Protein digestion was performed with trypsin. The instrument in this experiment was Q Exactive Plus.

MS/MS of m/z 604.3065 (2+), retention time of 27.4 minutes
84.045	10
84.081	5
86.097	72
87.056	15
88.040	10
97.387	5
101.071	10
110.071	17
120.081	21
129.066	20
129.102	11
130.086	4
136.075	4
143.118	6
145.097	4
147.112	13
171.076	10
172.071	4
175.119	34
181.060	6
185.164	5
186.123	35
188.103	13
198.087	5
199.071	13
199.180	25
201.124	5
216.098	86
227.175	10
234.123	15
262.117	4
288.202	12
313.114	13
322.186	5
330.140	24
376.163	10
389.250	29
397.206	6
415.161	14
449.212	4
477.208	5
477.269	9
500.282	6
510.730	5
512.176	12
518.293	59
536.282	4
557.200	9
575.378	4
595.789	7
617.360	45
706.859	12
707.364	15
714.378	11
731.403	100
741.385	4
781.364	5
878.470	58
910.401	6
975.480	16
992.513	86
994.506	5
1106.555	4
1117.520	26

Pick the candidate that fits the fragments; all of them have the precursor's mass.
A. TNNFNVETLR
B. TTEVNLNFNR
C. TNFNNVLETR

Answer: A
Matching the b and y ions to the spectrum gives 12 for A, 2 for B and 8 for C.

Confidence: 0.99
Fragment annotation: 84.05: imm. E-H2O, 86.10: imm. L/I, 87.06: imm. N, 120.08: imm. F, 175.12: y1, 188.10: a2, 198.09: b2-H2O, 199.07: b2-NH3, 216.10: b2, 234.12: internal-NF-CO, 262.12: internal-NF, 288.20: y2, 313.11: b3-NH3, 330.14: b3, 376.16: internal-NNF, 389.25: y3, 449.21: a4, 477.21: b4, 500.28: y4-H2O, 518.29: y4, 595.79: p-NH3²⁺, 617.36: y5, 714.38: y6-NH3, 731.40: y6, 878.47: y7, 975.48: y8-NH3, 992.51: y8, 1106.56: y9